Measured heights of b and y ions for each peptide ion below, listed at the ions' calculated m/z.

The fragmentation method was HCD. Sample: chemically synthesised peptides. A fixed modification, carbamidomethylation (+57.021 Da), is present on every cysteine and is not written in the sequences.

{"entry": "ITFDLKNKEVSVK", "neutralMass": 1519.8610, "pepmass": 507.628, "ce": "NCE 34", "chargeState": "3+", "peak_list": [[147.113,33,"y1"],[215.139,30,"b2"],[246.181,17,"y2"],[333.213,20,"y3"],[345.213,1,"y6^2+"],[402.235,2,"y7^2+"],[432.282,13,"y4"],[466.282,12,"y8^2+"],[477.234,5,"b4"],[522.824,42,"y9^2+"],[561.324,8,"y5"],[580.338,32,"y10^2+"],[653.872,83,"y11^2+"],[689.419,6,"y6"],[704.396,100,"y12^2+"],[803.462,18,"y7"],[931.557,10,"y8"],[1044.641,3,"y9"],[1159.668,5,"y10"]]}

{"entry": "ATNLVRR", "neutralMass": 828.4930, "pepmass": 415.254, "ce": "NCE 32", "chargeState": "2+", "peak_list": [[173.092,70,"b2"],[175.119,100,"y1"],[272.190,12,"y4^2+"],[287.135,26,"b3"],[329.211,38,"y5^2+"],[331.220,7,"y2"],[379.735,45,"y6^2+"],[400.219,15,"b4"],[430.288,23,"y3"],[655.389,27,"b6"],[657.415,17,"y5"]]}

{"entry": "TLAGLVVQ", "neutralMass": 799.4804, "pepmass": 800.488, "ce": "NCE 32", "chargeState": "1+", "peak_list": [[147.076,51,"y1"],[215.139,31,"b2"],[246.145,56,"y2"],[286.176,14,"b3"],[343.198,81,"b4"],[345.213,8,"y3"],[456.282,100,"b5"],[555.350,51,"b6"],[654.419,6,"b7"]]}

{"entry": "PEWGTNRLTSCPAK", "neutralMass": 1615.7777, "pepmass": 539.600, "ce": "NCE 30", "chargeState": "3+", "peak_list": [[147.113,13,"y1"],[218.150,2,"y2"],[227.103,35,"b2"],[315.203,16,"y3"],[413.182,3,"b3"],[421.201,1,"b7^2+"],[475.233,2,"y4"],[523.774,1,"y9^2+"],[528.267,2,"b9^2+"],[562.265,3,"y5"],[571.783,2,"b10^2+"],[574.298,3,"y10^2+"],[602.809,29,"y11^2+"],[651.798,4,"b11^2+"],[663.313,2,"y6"],[695.848,100,"y12^2+"],[760.370,46,"y13^2+"],[776.397,2,"y7"]]}

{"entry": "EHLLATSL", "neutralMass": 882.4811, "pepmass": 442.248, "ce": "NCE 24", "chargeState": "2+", "peak_list": [[132.102,85,"y1"],[219.134,100,"y2"],[267.109,12,"b2"],[320.182,10,"y3"],[333.184,2,"b6^2+"],[376.701,2,"b7^2+"],[380.193,23,"b3"],[391.219,2,"y4"],[493.277,23,"b4"],[564.314,48,"b5"],[665.362,57,"b6"],[752.394,35,"b7"]]}

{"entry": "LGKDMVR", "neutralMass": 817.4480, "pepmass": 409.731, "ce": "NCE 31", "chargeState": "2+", "peak_list": [[171.113,7,"b2"],[175.119,36,"y1"],[274.187,6,"y2"],[324.679,35,"y5^2+"],[353.189,77,"y6^2+"],[405.228,30,"y3"],[414.235,6,"b4"],[520.255,100,"y4"],[545.275,1,"b5"],[648.350,20,"y5"],[705.371,89,"y6"]]}

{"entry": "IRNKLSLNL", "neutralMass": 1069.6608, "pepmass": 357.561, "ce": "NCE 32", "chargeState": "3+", "peak_list": [[132.102,96,"y1"],[246.145,7,"y2"],[256.669,6,"b4^2+"],[270.192,26,"b2"],[313.211,28,"b5^2+"],[356.727,69,"b6^2+"],[384.235,39,"b3"],[413.269,19,"b7^2+"],[470.290,93,"b8^2+"],[512.330,100,"b4"],[625.414,61,"b5"],[712.446,41,"b6"]]}

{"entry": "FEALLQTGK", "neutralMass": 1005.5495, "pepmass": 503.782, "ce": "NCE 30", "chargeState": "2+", "peak_list": [[147.113,2,"y1"],[204.134,4,"y2"],[277.118,55,"b2"],[305.182,20,"y3"],[348.155,21,"b3"],[433.241,16,"y4"],[461.239,3,"b4"],[546.325,29,"y5"],[659.409,23,"y6"],[730.446,100,"y7"],[859.488,22,"y8"]]}

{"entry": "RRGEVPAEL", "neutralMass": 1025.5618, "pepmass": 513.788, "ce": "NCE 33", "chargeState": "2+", "peak_list": [[132.102,13,"y1"],[250.140,17,"b4^2+"],[299.675,13,"b5^2+"],[313.210,4,"b2"],[348.201,22,"b6^2+"],[370.231,9,"b3"],[383.720,30,"b7^2+"],[429.234,30,"y4"],[448.241,100,"b8^2+"],[499.274,9,"b4"],[528.303,9,"y5"],[598.342,17,"b5"],[766.432,9,"b7"]]}

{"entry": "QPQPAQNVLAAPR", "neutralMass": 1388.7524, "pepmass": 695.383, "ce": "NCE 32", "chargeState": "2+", "peak_list": [[175.119,10,"y1"],[226.119,18,"b2"],[272.172,48,"y2"],[343.209,41,"y3"],[354.177,19,"b3"],[414.246,40,"y4"],[434.754,1,"y8^2+"],[518.799,46,"y10^2+"],[522.267,5,"b5"],[527.330,51,"y5"],[582.828,3,"y11^2+"],[626.398,23,"y6"],[631.354,3,"y12^2+"],[740.441,46,"y7"],[868.500,32,"y8"],[939.537,19,"y9"],[1036.590,100,"y10"],[1164.648,41,"y11"]]}

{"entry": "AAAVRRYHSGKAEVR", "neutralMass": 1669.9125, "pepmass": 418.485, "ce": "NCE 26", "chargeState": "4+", "peak_list": [[143.081,7,"b2"],[175.119,16,"y1"],[237.637,22,"y4^2+"],[274.187,50,"y2"],[301.685,7,"y5^2+"],[313.198,5,"b6^2+"],[330.195,3,"y6^2+"],[373.711,7,"y7^2+"],[399.892,91,"b11^3+"],[403.230,74,"y3"],[423.571,70,"b12^3+"],[442.241,4,"y8^2+"],[463.259,17,"b8^2+"],[466.585,9,"b13^3+"],[474.267,86,"y4"],[506.775,7,"b9^2+"],[510.287,30,"y13^3+"],[533.966,38,"y14^3+"],[535.286,39,"b10^2+"],[599.334,100,"b11^2+"],[659.383,5,"y6"]]}

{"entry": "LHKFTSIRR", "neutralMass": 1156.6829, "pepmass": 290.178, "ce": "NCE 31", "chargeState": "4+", "peak_list": [[127.087,1,"b3^3+"],[175.119,89,"y1"],[176.109,7,"b4^3+"],[222.656,3,"y3^2+"],[251.150,18,"b2"],[266.172,37,"y4^2+"],[316.696,61,"y5^2+"],[331.220,3,"y2"],[348.874,44,"y8^3+"],[390.230,100,"y6^2+"],[444.304,2,"y3"],[454.277,94,"y7^2+"],[531.336,10,"y4"],[632.384,14,"y5"],[779.452,6,"y6"]]}

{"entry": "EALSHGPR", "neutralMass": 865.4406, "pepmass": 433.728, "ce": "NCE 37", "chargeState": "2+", "peak_list": [[175.119,30,"y1"],[201.087,14,"b2"],[233.630,72,"y4^2+"],[272.172,21,"y2"],[277.146,36,"y5^2+"],[329.193,92,"y3"],[333.688,7,"y6^2+"],[466.252,53,"y4"],[553.284,100,"y5"],[666.368,40,"y6"],[737.405,9,"y7"]]}

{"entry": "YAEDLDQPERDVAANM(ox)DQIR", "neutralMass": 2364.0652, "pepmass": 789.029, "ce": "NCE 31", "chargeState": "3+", "peak_list": [[175.119,17,"y1"],[235.108,100,"b2"],[288.203,6,"y2"],[339.666,2,"y5^2+"],[364.150,16,"b3"],[396.687,5,"y6^2+"],[416.262,34,"y3"],[432.206,4,"y7^2+"],[479.177,22,"b4"],[531.289,10,"y4"],[592.261,6,"b5"],[609.275,2,"b10^2+"],[652.822,11,"y11^2+"],[666.789,8,"b11^2+"],[678.324,8,"y5"],[707.288,4,"b6"],[716.323,2,"b12^2+"],[717.344,3,"y12^2+"],[765.870,63,"y13^2+"],[792.367,16,"y6"],[829.899,56,"y14^2+"],[835.347,3,"b7"],[863.404,17,"y7"],[887.413,50,"y15^2+"],[934.441,24,"y8"],[943.955,32,"y16^2+"],[1001.468,43,"y17^2+"],[1033.510,5,"y9"],[1065.990,64,"y18^2+"],[1101.508,34,"y19^2+"],[1148.536,3,"y10"],[1332.570,6,"b11"],[1431.639,3,"b12"]]}